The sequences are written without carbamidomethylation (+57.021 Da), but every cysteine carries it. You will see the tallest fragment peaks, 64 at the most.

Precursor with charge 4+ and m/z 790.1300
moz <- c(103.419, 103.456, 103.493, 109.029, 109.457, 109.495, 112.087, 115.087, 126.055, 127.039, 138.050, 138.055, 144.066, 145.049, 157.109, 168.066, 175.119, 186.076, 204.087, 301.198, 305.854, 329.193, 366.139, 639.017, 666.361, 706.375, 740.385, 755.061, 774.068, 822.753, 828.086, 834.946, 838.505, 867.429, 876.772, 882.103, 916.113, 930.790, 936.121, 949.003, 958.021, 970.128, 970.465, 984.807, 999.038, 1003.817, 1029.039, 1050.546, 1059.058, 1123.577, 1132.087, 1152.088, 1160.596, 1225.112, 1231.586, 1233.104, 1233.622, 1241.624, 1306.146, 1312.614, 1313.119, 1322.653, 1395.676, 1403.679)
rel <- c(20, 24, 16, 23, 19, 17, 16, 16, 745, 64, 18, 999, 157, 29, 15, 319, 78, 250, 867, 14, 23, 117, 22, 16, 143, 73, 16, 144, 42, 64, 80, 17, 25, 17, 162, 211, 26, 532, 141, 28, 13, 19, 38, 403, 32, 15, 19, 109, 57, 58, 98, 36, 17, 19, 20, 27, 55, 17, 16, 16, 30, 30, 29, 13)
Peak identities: none
Candidate sequences: no peptide assigned
Precursor neutral mass: 3156.491 Da

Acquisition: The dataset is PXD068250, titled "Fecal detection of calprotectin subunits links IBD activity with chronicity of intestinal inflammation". This sample is of Homo sapiens origin. Digestion: trypsin. Tandem mass spectra were obtained on Orbitrap Eclipse by means of HCD fragmentation.